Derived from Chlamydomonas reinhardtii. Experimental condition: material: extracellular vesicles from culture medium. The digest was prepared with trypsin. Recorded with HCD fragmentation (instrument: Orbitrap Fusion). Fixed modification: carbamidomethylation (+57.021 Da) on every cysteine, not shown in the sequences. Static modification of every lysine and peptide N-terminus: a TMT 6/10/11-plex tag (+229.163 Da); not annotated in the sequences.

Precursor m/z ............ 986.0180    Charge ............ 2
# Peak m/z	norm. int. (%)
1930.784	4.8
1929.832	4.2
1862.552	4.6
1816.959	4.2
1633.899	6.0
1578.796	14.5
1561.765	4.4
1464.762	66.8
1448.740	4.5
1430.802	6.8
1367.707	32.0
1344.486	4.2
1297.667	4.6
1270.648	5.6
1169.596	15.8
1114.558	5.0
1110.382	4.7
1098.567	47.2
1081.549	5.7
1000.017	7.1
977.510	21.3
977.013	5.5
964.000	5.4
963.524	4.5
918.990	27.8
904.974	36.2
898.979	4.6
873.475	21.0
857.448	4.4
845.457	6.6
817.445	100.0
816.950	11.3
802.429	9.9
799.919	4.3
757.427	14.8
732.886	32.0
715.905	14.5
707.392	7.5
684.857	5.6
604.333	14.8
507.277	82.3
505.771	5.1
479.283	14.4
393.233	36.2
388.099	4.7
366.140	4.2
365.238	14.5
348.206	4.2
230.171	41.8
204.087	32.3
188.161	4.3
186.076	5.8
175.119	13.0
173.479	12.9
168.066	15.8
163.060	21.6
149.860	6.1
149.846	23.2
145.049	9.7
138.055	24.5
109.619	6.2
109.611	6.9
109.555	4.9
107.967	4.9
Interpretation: YNPPTAPGSQNVGNAVR
P(correct): 99%
Mods: only the fixed ones
Theoretical neutral mass: 1970.0173 Da
Mass error: +2.1 ppm
Matched intensity: 51%
Observed mass: 1970.021 Da
Assigned peaks: y1 175.119, intact tag 230.171, a1 365.238, b1 393.233, a2 479.283, b2 507.277, b3 604.333, y15^2+ 732.886, b5 802.429, y8 857.448, b6 873.475, prec-H2O^2+ 977.013, prec-NH3^2+ 977.510, y11-NH3 1081.549, y11 1098.567, b9 1114.558, y12 1169.596, y13 1270.648, y14 1367.707, y15 1464.762, y16-NH3 1561.765, y16 1578.796